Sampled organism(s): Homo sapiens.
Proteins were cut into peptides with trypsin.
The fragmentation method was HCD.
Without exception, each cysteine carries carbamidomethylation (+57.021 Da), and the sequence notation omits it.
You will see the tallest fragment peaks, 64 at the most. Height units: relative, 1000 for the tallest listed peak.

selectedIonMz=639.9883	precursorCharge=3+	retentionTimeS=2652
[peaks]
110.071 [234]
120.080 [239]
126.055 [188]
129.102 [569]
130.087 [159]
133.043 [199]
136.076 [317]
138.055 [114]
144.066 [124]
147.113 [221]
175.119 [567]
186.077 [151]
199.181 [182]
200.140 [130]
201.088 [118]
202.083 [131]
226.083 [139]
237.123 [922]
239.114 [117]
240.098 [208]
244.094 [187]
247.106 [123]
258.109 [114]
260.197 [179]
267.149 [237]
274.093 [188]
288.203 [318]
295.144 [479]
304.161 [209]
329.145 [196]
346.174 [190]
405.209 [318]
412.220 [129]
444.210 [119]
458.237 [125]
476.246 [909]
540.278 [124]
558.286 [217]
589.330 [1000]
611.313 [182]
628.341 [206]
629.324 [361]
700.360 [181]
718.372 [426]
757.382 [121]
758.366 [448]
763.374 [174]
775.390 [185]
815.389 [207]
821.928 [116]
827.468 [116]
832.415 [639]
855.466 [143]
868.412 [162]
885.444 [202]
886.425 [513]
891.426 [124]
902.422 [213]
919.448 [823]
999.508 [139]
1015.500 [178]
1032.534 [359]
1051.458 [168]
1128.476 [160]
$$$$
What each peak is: y1 (175.12); y2 (304.16); y3 (405.21); y4 (476.25); y5 (589.33); y6 (718.37); y7 (832.42); y8 (919.45); y9 (1032.53); b2 (200.14); b5 (558.29); b6 (629.32); b7 (758.37); b8 (886.43); b9 (999.51); b14^2 (757.38); y4-18 (458.24); y6-18 (700.36); y7-17 (815.39); y8-17 (902.42); y9-17 (1015.50); b4-18 (412.22); b5-18 (540.28); b6-18 (611.31); b8-18 (868.41); internal AE (201.09); internal SN (202.08); internal NE-18 (226.08); internal NE (244.09); internal Q(deam)Q (258.11); internal Q(deam)QA (329.15); internal LSNE (444.21)
Shortlist:
* KATQ(deam)QAEQLSNELATER, uncertain
* KATQQ(deam)AEQLSNELATER, uncertain
* KATQQAEQ(deam)LSNELATER, outside chance
Localization is not certain.
Protein match: Myosin-11 (MYH11, P35749)
Position in protein: 1761-1777
Protein's organism: Homo sapiens